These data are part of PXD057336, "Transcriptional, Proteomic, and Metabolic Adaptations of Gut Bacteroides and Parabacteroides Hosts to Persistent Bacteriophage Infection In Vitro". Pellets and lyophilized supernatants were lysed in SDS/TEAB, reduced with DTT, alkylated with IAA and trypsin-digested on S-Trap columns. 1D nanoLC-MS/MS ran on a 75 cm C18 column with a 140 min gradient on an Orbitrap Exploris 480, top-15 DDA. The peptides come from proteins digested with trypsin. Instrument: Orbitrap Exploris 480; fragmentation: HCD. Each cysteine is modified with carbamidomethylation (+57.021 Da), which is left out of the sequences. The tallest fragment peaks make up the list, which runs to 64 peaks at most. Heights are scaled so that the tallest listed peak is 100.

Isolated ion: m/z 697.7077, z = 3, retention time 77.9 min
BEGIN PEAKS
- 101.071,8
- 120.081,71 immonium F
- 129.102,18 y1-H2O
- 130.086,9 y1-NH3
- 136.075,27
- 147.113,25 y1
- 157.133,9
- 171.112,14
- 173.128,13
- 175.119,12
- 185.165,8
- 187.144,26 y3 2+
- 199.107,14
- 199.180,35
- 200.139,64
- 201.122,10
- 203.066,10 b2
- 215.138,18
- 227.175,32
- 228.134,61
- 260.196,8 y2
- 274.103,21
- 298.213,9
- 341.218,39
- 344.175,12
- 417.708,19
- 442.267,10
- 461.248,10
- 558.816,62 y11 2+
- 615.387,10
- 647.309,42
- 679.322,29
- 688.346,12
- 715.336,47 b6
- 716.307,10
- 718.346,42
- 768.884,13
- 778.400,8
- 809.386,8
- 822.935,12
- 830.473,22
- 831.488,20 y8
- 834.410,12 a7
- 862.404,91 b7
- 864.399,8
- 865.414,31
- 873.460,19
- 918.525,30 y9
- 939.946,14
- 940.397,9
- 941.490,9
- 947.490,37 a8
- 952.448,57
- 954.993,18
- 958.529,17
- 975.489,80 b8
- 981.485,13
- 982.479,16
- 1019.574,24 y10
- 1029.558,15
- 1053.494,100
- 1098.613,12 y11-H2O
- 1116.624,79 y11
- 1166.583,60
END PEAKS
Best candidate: SDRENIFIPTSGSNVTLIK
How sure: 0.75
Other candidates: SDRENIFIPTSGSNVTLLK, 0.20
I/L variants: identical fragment masses.
Measured neutral mass: 2090.101 Da
Probable second peptide in the scan: NLLTSFAGESQAR (2+, m/z 697.36): y1 175.119, b2 228.134, b3 341.218, b4 442.267, y4 461.248, y6 647.309, y7 718.346, y8 865.414, y9 952.448, y10 1053.494, y11 1166.583